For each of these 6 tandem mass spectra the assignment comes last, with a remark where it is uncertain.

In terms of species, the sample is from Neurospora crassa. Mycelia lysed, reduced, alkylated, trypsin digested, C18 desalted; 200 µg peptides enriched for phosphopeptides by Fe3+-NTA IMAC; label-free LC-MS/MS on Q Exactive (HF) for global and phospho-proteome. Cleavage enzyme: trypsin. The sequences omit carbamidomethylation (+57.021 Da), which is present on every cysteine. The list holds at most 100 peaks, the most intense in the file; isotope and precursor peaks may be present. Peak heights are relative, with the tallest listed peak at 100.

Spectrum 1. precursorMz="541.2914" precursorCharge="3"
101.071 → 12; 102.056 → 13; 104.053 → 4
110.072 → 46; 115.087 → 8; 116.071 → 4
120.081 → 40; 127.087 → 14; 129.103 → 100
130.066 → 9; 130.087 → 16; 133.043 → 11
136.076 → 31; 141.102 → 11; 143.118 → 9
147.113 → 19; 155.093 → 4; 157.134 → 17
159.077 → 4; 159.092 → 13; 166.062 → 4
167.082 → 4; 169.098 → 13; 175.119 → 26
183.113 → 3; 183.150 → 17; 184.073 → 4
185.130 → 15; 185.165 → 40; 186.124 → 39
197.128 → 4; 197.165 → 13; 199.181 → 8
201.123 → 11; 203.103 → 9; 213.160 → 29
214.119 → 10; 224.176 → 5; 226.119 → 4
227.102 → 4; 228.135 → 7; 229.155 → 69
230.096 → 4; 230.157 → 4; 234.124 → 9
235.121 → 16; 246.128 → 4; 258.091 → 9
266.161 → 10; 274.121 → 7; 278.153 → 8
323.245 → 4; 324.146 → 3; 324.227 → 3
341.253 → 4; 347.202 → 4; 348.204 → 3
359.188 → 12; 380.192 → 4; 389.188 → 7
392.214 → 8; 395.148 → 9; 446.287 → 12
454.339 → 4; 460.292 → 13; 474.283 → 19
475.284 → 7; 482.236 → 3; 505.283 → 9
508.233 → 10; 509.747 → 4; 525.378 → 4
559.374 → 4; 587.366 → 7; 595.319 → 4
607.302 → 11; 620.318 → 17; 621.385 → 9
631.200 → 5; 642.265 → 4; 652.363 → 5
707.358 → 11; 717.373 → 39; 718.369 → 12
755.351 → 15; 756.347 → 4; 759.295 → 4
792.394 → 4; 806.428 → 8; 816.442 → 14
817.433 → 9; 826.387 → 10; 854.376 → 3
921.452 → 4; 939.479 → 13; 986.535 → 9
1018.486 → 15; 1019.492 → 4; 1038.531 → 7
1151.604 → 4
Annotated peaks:
| m/z | ion |
|---|---|
| 101.071 | imm Q |
| 110.072 | imm H |
| 133.043 | imm C(cam) |
| 157.134 | a2 |
| 159.092 | imm W |
| 175.119 | y1 |
| 185.130 | b2 |
| 347.202 | y3 |
| 359.188 | y6++ |
| 460.292 | y4 |
| 482.236 | b4-NH3 |
| 620.318 | y5 |
| 707.358 | b6 |
| 717.373 | y6 |
| 806.428 | b7 |
| 816.442 | y7 |
| 986.535 | y9 |
Candidate sequences:
  LAQWHAVVPCITAR, probability 99%
PTMs: only the fixed ones | Chemical formula: C73H116N22O18S | Precursor mass error: -2.2 ppm | Bond coverage: 9 of 13

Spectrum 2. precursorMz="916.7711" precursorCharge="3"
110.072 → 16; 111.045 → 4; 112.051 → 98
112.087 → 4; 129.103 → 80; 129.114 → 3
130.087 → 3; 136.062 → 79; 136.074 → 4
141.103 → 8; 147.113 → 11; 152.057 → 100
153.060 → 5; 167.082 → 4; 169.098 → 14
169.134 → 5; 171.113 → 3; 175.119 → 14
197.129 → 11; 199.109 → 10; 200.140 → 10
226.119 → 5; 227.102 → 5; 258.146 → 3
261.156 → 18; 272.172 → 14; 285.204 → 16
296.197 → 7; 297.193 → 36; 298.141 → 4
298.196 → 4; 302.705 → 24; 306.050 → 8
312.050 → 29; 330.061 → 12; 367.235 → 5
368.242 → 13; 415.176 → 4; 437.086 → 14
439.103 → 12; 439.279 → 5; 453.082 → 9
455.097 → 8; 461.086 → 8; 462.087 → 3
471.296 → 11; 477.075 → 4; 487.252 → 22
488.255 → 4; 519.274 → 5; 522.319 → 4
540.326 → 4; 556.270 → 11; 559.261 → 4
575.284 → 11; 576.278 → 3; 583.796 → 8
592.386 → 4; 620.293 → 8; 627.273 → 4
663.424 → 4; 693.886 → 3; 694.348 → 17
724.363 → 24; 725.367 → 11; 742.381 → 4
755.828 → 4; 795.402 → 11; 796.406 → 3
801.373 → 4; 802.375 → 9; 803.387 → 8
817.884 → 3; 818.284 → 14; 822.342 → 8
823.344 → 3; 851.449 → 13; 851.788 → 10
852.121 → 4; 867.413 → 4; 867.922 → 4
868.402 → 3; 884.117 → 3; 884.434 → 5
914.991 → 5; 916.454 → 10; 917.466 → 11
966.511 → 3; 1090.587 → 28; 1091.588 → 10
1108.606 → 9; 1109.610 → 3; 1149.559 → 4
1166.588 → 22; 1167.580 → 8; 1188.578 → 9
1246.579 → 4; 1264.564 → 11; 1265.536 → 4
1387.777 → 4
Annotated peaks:
| m/z | ion |
|---|---|
| 112.087 | imm R-NH3 |
| 129.103 | y1-H2O |
| 129.114 | a1 |
| 130.087 | y1-NH3 |
| 147.113 | y1 |
| 261.156 | y2 |
| 285.204 | b2 |
| 296.197 | PVV internal |
| 297.193 | PAK internal |
| 298.141 | PAE internal |
| 298.196 | PAK internal isotope |
| 367.235 | PVVA internal |
| 368.242 | b3-H3PO4 |
| 439.279 | b4-H3PO4 |
| 487.252 | y4 |
| 488.255 | y4 isotope |
| 519.274 | b10-H3PO4++ |
| 540.326 | b5-H3PO4 |
| 556.270 | y5-H3PO4 |
| 559.261 | b10-H2O++ |
| 583.796 | b11-H3PO4++ |
| 592.386 | PAKPVV internal |
| 620.293 | b5-H2O |
| 693.886 | y14-H3PO4++ |
| 694.348 | y13++ |
| 724.363 | y7-H3PO4 |
| 725.367 | y7-H3PO4 isotope |
| 795.402 | y8-H3PO4 |
| 796.406 | y8-H3PO4 isotope |
| 822.342 | y7 |
| 823.344 | y7 isotope |
| 884.117 | precursor-H3PO4+++ |
| 966.511 | b9-H3PO4 |
| 1090.587 | y11-H3PO4 |
| 1091.588 | y11-H3PO4 isotope |
| 1166.588 | b11-H3PO4 |
| 1188.578 | y11 |
| 1264.564 | b11 |
Candidate sequences:
  RKT(ph)ATPAEEAEPAKPVVAPAS(ph)PENK, probability 75%
  RKTAT(ph)PAEEAEPAKPVVAPAS(ph)PENK, probability 20%
The site of the modification is ambiguous.

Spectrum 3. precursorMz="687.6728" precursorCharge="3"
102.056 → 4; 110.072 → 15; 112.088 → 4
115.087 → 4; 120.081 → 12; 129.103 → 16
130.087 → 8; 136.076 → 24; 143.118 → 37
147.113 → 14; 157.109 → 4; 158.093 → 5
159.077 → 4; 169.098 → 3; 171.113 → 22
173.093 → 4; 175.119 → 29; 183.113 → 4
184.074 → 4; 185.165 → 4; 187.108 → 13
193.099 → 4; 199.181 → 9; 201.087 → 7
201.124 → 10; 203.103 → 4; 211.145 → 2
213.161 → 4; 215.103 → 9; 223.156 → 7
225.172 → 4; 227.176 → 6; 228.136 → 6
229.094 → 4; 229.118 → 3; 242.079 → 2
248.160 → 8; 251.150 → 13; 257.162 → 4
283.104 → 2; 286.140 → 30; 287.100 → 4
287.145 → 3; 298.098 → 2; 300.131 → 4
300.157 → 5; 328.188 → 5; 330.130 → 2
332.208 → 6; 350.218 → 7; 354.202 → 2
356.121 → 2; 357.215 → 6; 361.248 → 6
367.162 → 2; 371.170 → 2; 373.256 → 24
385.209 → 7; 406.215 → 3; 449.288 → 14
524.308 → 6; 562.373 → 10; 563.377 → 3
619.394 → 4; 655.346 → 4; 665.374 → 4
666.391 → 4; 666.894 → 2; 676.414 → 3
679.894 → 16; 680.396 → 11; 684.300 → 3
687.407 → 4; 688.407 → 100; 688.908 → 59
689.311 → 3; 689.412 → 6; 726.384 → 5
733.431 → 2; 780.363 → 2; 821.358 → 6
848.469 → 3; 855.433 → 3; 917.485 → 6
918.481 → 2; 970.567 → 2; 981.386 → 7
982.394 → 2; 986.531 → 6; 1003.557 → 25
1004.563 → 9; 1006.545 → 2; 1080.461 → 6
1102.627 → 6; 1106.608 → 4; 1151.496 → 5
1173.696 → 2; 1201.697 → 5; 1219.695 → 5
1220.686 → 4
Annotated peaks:
| m/z | ion |
|---|---|
| 110.072 | imm H |
| 129.103 | y1-H2O |
| 130.087 | y1-NH3 |
| 136.076 | imm Y |
| 143.118 | a2 |
| 147.113 | y1 |
| 171.113 | b2 |
| 257.162 | y2-H2O |
| 286.140 | b3 |
| 287.145 | b3 isotope |
| 300.131 | NNA internal |
| 328.188 | LDV internal |
| 357.215 | a4 |
| 371.170 | NNAA internal |
| 385.209 | b4 |
| 406.215 | y3 |
| 684.300 | y5 |
| 821.358 | y6 |
| 981.386 | y7 |
| 982.394 | y7 isotope |
| 1080.461 | y8 |
| 1151.496 | y9 |
Candidate sequences:
  GLDVLINNAAVCHYDMQK, probability 90%
PTMs: only the fixed ones | Chemical formula: C88H141N25O28S2 | Precursor mass error: +7.1 ppm | Bond coverage: 10 of 17

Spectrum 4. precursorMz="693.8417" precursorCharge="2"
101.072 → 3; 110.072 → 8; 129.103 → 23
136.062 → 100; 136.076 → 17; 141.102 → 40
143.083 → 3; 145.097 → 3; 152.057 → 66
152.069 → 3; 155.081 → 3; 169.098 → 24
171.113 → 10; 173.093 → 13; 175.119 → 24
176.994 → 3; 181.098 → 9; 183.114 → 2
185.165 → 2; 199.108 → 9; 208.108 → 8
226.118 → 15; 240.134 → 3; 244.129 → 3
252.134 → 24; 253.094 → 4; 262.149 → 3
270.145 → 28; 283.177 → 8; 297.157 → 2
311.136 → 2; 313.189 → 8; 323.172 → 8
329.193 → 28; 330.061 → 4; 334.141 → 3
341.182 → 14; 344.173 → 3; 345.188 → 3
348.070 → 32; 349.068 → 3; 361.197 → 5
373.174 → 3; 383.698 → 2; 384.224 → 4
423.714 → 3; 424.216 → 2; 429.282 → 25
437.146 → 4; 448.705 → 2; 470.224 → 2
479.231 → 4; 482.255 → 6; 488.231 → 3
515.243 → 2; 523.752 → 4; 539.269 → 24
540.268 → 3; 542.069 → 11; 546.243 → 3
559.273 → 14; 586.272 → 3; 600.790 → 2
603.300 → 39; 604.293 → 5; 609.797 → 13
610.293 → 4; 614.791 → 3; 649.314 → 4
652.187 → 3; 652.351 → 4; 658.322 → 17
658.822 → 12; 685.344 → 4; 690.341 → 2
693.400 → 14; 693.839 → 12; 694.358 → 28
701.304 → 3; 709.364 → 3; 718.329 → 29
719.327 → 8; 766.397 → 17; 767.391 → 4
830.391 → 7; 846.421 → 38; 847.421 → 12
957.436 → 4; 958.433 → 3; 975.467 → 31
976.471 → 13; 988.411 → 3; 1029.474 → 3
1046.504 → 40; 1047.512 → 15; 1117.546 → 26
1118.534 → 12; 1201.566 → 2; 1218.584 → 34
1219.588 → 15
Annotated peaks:
| m/z | ion |
|---|---|
| 101.072 | imm Q |
| 141.102 | a2 |
| 143.083 | AA internal |
| 145.097 | TA-CO internal |
| 155.081 | TA-H2O internal |
| 169.098 | b2 |
| 171.113 | PT-CO internal |
| 173.093 | TA internal |
| 175.119 | y1 |
| 181.098 | PT-H2O internal |
| 199.108 | PT internal |
| 244.129 | KD internal |
| 252.134 | b3-H2O |
| 270.145 | b3 |
| 313.189 | a4 |
| 323.172 | b4-H2O |
| 341.182 | b4 |
| 344.173 | y2-NH3 |
| 361.197 | y2 |
| 373.174 | EKD internal |
| 423.714 | y6++ |
| 424.216 | y6++ isotope |
| 470.224 | PTAAE internal |
| 479.231 | y7-H2O++ |
| 488.231 | y7++ |
| 515.243 | y8-NH3++ |
| 523.752 | y8++ |
| 559.273 | y9++ |
| 586.272 | y4-NH3 |
| 600.790 | y10-H2O++ |
| 603.300 | y4 |
| 609.797 | y10++ |
| 610.293 | y10++ isotope |
| 649.314 | y11-H2O++ |
| 658.322 | y11++ |
| 658.822 | y11++ isotope |
| 693.839 | precursor++ |
| 701.304 | y5-NH3 |
| 718.329 | y5 |
| 719.327 | y5 isotope |
| 846.421 | y6 |
| 847.421 | y6 isotope |
| 975.467 | y7 |
| 976.471 | y7 isotope |
| 1029.474 | y8-NH3 |
| 1046.504 | y8 |
| 1047.512 | y8 isotope |
| 1117.546 | y9 |
| 1201.566 | y10-NH3 |
| 1218.584 | y10 |
| 1219.588 | y10 isotope |
Candidate sequences:
  APTAAEKDNQWR, probability 99%
PTMs: none | Chemical formula: C59H91N19O20 | Precursor mass error: +0.1 ppm | Bond coverage: 10 of 11

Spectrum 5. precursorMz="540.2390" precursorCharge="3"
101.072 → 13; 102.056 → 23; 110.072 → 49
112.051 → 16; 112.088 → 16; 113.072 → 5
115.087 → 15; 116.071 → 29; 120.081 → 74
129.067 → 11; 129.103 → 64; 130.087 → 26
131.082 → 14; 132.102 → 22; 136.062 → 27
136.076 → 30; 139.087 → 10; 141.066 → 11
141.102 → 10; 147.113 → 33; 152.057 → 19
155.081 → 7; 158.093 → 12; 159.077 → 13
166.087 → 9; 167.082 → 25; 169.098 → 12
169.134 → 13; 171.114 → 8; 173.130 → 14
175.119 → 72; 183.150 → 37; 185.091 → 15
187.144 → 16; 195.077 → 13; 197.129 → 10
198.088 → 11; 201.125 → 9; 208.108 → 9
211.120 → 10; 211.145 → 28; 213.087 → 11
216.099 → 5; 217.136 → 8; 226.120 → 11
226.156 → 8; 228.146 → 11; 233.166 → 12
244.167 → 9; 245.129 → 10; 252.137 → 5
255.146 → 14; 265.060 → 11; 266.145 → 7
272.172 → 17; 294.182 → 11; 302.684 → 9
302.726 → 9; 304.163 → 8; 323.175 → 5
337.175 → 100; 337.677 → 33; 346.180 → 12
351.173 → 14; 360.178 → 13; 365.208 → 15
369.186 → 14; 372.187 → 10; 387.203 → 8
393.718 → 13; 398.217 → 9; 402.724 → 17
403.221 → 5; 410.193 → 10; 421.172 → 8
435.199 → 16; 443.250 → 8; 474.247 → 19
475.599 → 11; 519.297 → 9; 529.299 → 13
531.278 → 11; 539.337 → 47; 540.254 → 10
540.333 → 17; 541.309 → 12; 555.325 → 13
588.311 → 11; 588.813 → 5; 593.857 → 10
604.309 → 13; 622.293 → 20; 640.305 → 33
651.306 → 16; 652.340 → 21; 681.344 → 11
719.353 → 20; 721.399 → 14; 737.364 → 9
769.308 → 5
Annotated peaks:
| m/z | ion |
|---|---|
| 101.072 | imm Q |
| 102.056 | imm E |
| 112.088 | imm R-NH3 |
| 120.081 | imm F |
| 158.093 | y1-NH3 |
| 175.119 | y1 |
| 304.163 | y2 |
| 337.175 | b6-H3PO4++ |
| 337.677 | b6-H3PO4++ isotope |
| 351.173 | y6-H2O++ |
| 360.178 | y6++ |
| 435.199 | y3 |
| 474.247 | b4-H3PO4 |
| 719.353 | y6 |
Candidate sequences:
  S(ph)RTFAQEGNLMER, probability 75%
  SRT(ph)FAQEGNLMER, probability 25%
The site of the modification is ambiguous.

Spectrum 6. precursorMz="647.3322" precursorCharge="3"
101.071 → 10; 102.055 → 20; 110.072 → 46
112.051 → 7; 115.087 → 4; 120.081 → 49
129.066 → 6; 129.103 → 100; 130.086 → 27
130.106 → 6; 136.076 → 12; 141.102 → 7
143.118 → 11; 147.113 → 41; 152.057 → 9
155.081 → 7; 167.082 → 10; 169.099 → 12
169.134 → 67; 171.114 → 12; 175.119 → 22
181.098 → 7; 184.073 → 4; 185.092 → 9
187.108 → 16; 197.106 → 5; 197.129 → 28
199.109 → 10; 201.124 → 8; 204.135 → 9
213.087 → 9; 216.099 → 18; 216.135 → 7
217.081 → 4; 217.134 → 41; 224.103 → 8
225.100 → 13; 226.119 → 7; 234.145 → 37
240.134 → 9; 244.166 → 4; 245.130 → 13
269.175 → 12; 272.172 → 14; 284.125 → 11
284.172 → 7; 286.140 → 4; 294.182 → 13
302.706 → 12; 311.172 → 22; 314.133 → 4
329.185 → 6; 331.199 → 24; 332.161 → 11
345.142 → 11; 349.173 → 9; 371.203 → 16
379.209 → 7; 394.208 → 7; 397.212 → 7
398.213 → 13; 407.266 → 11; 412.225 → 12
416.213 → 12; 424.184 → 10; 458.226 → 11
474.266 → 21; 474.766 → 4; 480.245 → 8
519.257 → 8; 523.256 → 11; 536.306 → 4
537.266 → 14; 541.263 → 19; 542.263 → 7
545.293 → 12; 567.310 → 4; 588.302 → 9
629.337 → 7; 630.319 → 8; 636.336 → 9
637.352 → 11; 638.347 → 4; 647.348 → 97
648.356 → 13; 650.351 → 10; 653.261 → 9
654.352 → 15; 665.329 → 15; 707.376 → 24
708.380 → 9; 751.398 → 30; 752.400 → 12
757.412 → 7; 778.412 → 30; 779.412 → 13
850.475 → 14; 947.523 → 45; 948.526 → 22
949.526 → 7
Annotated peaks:
| m/z | ion |
|---|---|
| 102.055 | imm E |
| 120.081 | imm F |
| 129.103 | y1-H2O |
| 130.086 | y1-NH3 |
| 130.106 | y1-H2O isotope |
| 147.113 | y1 |
| 204.135 | y3++ |
| 294.182 | y2 |
| 311.172 | PVN internal |
| 345.142 | NTE internal |
| 407.266 | y3 |
| 458.226 | NTEL internal |
| 474.266 | y8++ |
| 474.766 | y8++ isotope |
| 536.306 | y4 |
| 541.263 | PVNTE internal |
| 542.263 | PVNTE internal isotope |
| 637.352 | y5 |
| 653.261 | b6 |
| 751.398 | y6 |
| 752.400 | y6 isotope |
| 850.475 | y7 |
| 947.523 | y8 |
| 948.526 | y8 isotope |
| 949.526 | y8 2nd isotope |
Candidate sequences:
  GT(ph)TAELLGAVPVNTELFK, probability 50%
  GTT(ph)AELLGAVPVNTELFK, probability 45%
The site of the modification is ambiguous.